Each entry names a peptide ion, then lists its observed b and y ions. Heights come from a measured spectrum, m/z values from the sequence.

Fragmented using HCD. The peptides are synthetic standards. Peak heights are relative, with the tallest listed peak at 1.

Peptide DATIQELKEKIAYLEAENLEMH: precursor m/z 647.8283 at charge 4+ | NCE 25
156.08/0.562 y1
187.07/0.375 b2
287.12/0.250 y2
288.12/0.188 b3
322.15/0.125 y5²⁺
386.67/0.125 y6²⁺
401.20/0.125 b4
416.16/0.500 y3
422.19/0.250 y7²⁺
529.24/0.375 y4
582.65/0.125 b15³⁺
643.29/1.000 y5
670.87/0.125 b12²⁺
725.05/0.125 b19³⁺
752.41/0.375 b13²⁺
767.73/0.188 y19³⁺
768.07/0.188 b20³⁺
772.33/0.438 y6
801.41/0.375 y20³⁺
808.95/0.625 b14²⁺
843.37/0.438 y7
873.47/0.750 b15²⁺
908.99/0.438 b16²⁺
973.51/0.125 b17²⁺
1030.53/0.125 b18²⁺

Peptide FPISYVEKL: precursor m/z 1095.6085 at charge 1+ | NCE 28
358.21/0.200 b3
488.31/0.250 y4
608.31/0.380 b5
707.38/0.610 b6
738.40/0.580 y6
836.42/0.860 b7
948.54/0.260 y8
964.51/1.000 b8

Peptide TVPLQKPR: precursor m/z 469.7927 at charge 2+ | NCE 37
175.12/0.030 y1
201.12/0.110 b2
264.67/0.010 y4²⁺
272.17/0.110 y2
321.21/0.080 y5²⁺
369.73/0.590 y6²⁺
400.27/0.160 y3
528.33/0.590 y4
641.41/0.370 y5
738.46/1.000 y6

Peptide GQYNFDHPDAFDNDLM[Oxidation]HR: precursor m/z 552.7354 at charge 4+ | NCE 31
175.12/0.280 y1
186.09/1.000 b2
230.11/0.050 y3²⁺
286.65/0.200 y4²⁺
312.18/0.270 y2
344.17/0.100 y5²⁺
349.15/0.080 b3
401.19/0.180 y6²⁺
449.53/0.100 y11³⁺
458.70/0.160 y7²⁺
459.21/0.440 y3
495.22/0.150 y12³⁺
532.23/0.090 y8²⁺
533.56/0.080 y13³⁺
567.75/0.090 y9²⁺
572.30/0.300 y4
582.58/0.180 y14³⁺
620.60/0.280 y15³⁺
625.27/0.080 y10²⁺
673.79/0.450 y11²⁺
674.95/0.350 y16³⁺
687.32/0.200 y5
742.32/0.200 y12²⁺
799.84/0.150 y13²⁺
801.37/0.220 y6
873.37/0.200 y14²⁺
916.39/0.210 y7
930.39/0.140 y15²⁺
1063.46/0.050 y8
1134.50/0.060 y9
1346.58/0.120 y11

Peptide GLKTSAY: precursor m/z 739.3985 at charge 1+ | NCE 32
171.11/0.110 b2
182.08/0.100 y1
253.12/0.160 y2
299.21/0.360 b3
400.26/1.000 b4
441.20/0.060 y4
487.29/0.330 b5
558.32/0.710 b6
569.29/0.700 y5

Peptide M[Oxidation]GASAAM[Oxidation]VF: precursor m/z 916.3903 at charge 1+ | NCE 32
205.06/0.774 b2
276.10/1.000 b3
363.13/0.322 b4
412.19/0.345 y3
434.17/0.500 b5
483.23/0.167 y4
505.21/0.738 b6
652.24/0.476 b7
751.31/0.190 b8